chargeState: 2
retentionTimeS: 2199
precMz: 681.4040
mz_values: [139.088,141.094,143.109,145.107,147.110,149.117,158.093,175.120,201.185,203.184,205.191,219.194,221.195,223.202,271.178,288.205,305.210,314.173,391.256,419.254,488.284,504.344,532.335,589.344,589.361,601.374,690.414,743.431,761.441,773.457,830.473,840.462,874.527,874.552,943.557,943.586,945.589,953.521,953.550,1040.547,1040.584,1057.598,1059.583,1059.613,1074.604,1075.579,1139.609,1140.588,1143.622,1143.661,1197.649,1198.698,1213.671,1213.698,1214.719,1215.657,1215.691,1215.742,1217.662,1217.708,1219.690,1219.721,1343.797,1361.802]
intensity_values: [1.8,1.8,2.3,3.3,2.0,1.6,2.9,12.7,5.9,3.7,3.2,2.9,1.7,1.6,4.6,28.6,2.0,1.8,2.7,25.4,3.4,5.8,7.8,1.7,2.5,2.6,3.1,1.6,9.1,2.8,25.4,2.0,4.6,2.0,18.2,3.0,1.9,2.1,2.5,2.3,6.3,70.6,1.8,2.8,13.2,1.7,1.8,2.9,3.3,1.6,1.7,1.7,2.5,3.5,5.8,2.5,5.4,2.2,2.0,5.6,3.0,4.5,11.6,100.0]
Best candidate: [iTRAQ8plex]-NLGTALAELR
Estimated probability: 99%
Elemental formula: C52[13C]7H104N17[15N]O18 | Calculated monoisotopic mass: 1360.7981 Da | Explained intensity: 74% | Bonds covered: 8 of 9 | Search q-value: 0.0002 | Protein match: Talin 1 (TLN1, A0ABI7X3Y4) | Precursor neutral mass: 1360.793 Da | Order not fixed by the main ion series: A7-E8
Fragment assignments: 175.12 (y1) | 288.21 (y2) | 488.28 (y4) | 601.37 (y5) | 773.46 (y7) | 830.47 (y8) | 943.56 (y9) | 419.25 (b1) | 532.34 (b2) | 589.36 (b3) | 690.41 (b4) | 761.44 (b5) | 874.53 (b6) | 1074.60 (b8) | 158.09 (y1-NH3) | 271.18 (y2-NH3) | 743.43 (b5-H2O) | 1057.60 (b8-NH3) | 391.26 (a1) | 504.34 (a2) | 1361.80 (precursor) | 314.17 (internal LAE) | 305.21 (whole tag)

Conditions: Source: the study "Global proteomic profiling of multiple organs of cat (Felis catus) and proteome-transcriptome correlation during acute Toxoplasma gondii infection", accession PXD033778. Sample: Felis catus. Sample conditions: time: 7 days post-infection. The proteins were cleaved with trypsin. The mass spectrometer was TripleTOF 5600.